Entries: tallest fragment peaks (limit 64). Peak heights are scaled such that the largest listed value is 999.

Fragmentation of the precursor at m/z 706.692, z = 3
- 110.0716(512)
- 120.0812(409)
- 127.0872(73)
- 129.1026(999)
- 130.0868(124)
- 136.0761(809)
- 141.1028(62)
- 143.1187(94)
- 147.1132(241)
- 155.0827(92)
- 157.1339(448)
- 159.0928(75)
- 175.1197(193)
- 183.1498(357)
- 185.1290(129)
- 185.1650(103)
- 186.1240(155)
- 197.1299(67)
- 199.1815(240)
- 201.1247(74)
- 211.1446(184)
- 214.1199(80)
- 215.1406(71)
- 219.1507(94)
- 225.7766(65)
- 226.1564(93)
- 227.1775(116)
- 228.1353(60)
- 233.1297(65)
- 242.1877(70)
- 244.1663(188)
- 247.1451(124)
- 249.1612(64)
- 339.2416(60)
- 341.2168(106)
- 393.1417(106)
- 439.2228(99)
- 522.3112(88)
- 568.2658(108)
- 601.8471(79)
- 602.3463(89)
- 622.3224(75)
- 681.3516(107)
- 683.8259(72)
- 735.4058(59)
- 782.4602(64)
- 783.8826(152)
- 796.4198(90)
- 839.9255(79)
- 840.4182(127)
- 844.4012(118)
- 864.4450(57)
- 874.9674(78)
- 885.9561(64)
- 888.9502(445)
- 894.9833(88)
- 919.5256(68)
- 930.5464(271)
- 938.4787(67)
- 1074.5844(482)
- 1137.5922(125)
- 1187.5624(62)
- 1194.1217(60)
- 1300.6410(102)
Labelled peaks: 147.1132 [y1 +K], 439.2228 [y3 +YE], 568.2658 [y4 +E], 681.3516 [y5 +L], 844.4012 [y6 +Y], 1187.5624 [y9 +EDV], 1300.6410 [y10 +L], 885.9561 [y14^2+], 185.1290 [b2 +AL], 840.4182 [b14^2+], 129.1026 [y1-H2O], 130.0868 [y1-NH3], 157.1339 [a2], 393.1417 [int YND], 136.0761 [immonium Y]
Candidate peptides: {"ALYNDLKLEDVYLEYEK": "very strong, 99%"}
Theoretical neutral mass: 2117.0569 Da
Matched intensity: 36%
Neutral mass: 2117.054 Da
Residues whose order the peaks leave open: A1-L2, N4-K7, E9-V11, Y15-E16

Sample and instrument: The peptides come from proteins digested with trypsin. Fragmentation | HCD.